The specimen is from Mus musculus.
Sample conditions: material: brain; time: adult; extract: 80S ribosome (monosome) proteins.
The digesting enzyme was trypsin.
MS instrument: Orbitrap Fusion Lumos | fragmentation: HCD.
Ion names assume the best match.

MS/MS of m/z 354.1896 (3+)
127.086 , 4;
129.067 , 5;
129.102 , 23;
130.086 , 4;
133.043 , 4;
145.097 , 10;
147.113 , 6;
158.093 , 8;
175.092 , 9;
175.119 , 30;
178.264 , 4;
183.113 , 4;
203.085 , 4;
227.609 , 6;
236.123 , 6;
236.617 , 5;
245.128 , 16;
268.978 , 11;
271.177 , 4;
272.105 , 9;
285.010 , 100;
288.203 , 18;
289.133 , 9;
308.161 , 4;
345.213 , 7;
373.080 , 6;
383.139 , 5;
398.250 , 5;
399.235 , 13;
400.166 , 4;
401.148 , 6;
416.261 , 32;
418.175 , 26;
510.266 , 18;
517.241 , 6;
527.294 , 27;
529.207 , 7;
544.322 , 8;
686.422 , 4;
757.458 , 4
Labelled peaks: a1 at 133.04, y1-NH3 at 158.09, y1 at 175.12, y2-NH3 at 271.18, b2-NH3 at 272.11, y2 at 288.20, b2 at 289.13, y3-H2O at 398.25, y3-NH3 at 399.24, b3-H2O at 400.17, b3-NH3 at 401.15, y3 at 416.26, b3 at 418.18, b4 at 517.24, y4-NH3 at 527.29, y4 at 544.32
Peptide matches: {"C(cam)KEVQQIR": "99%"}
Formula: C43H77N15O14S
Intensity explained: 44%
Cleavages seen: 6 of 7
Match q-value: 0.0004
Observed mass: 1059.547 Da
Stretches of unproven order: C1-K2